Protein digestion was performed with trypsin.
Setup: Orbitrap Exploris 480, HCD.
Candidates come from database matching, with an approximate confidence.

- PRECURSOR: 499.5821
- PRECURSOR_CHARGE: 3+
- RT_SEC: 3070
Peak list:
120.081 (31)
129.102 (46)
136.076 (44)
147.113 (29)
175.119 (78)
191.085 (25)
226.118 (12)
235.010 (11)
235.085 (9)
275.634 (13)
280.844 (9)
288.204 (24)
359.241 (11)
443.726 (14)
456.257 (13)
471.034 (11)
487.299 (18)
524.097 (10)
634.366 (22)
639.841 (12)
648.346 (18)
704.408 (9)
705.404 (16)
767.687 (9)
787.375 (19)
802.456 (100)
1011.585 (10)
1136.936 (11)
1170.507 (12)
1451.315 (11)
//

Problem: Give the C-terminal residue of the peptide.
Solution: Arginine, symbol R.

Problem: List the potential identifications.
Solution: M[Oxidation]ASM[Oxidation]NKPAFQAIR, very high, 99%

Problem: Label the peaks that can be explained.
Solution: 802.456 -> y7; 175.119 -> y1; 120.081 -> immonium F; 191.085 -> a2; 288.204 -> y2; 634.366 -> y5; 487.299 -> y4; 705.404 -> y6; 639.841 -> y11^2; 359.241 -> y3